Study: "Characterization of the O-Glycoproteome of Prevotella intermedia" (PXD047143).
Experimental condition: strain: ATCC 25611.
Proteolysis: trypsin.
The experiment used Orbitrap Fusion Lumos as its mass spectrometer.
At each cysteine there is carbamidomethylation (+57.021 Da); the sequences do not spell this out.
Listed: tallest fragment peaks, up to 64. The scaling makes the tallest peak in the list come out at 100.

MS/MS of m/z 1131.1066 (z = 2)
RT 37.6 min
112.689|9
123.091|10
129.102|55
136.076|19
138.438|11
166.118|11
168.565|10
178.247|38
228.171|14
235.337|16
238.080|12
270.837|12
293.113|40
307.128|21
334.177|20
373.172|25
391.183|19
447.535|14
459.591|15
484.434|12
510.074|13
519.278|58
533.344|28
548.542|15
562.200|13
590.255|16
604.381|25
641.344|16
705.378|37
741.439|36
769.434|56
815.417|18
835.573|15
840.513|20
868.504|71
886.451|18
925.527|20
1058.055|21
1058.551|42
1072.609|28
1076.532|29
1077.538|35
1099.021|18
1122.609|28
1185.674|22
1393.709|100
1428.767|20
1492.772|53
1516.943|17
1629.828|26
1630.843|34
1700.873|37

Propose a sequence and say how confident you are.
{"KVSFVAHVGFLGWQSVKEDK": "99%"}

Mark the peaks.
391.18: y3, 519.28: y4, 705.38: y6, 1076.53: y9, 1393.71: y12, 1492.77: y13, 1629.83: y14, 815.42: y14(2+), 1700.87: y15, 228.17: b2, 769.43: b7, 868.50: b8, 925.53: b9, 1185.67: b11, 1428.77: b13, 1058.06: b19(2+), 129.10: y1-H2O, 373.17: y3-H2O, 1058.55: y19-NH3(2+), 741.44: a7, 840.51: a8, 1122.61: precursor-NH3(2+), 334.18: internal VSF, 1077.54: y9 isotope, 1630.84: y14 isotope